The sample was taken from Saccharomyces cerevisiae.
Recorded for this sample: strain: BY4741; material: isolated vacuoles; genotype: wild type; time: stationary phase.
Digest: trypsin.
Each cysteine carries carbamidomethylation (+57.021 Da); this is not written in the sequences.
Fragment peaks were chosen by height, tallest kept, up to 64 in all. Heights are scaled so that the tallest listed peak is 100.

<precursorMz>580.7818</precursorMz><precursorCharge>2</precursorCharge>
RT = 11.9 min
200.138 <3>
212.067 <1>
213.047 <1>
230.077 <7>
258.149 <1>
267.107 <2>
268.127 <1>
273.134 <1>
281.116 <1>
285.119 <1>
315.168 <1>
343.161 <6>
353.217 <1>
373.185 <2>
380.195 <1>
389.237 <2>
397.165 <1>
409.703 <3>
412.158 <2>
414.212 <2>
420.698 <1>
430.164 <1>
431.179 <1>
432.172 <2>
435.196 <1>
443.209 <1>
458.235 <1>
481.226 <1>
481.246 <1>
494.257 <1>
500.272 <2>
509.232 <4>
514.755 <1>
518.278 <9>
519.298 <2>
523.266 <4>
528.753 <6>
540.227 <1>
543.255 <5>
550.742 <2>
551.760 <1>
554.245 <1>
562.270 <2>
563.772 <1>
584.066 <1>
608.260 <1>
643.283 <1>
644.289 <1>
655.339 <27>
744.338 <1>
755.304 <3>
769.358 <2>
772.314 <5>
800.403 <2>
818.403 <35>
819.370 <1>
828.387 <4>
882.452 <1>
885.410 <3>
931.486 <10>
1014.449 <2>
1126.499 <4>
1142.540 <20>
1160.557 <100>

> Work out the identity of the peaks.
y3 +LEK (389.24), y4 +E (518.28), y5 +H (655.34), y6 +Y (818.40), y6^2+ (409.70), y7 +I (931.49), y8^2+ +N (523.27), b2 +DN (230.08), b3 +I (343.16), b5 +YH (643.28), b6 +E (772.31), b7 +L (885.41), b7^2+ (443.21), b8 +E (1014.45), y4-18 (500.27), y6-18 (800.40), y8-17^2+ (514.76), b2-18 (212.07), b2-17 (213.05), b6-17 (755.30), a3 (315.17), precursor (1160.56), int HE (267.11), int HEL (380.20), int IYH (414.21), int HELE (509.23), int IYHE (543.26)

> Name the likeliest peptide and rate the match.
DNIYHELEK
P(correct): 0.99

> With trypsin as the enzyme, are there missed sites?
It has none.

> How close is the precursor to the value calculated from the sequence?
Expected m/z 580.7828; deviation -1.6 ppm.

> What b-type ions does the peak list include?
b2, b3, b5, b6, b7 and b8.

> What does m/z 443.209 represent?
At m/z 443.209 the ion is b7^2+, which denotes the first 7 residues (DNIYHEL), charge 2+.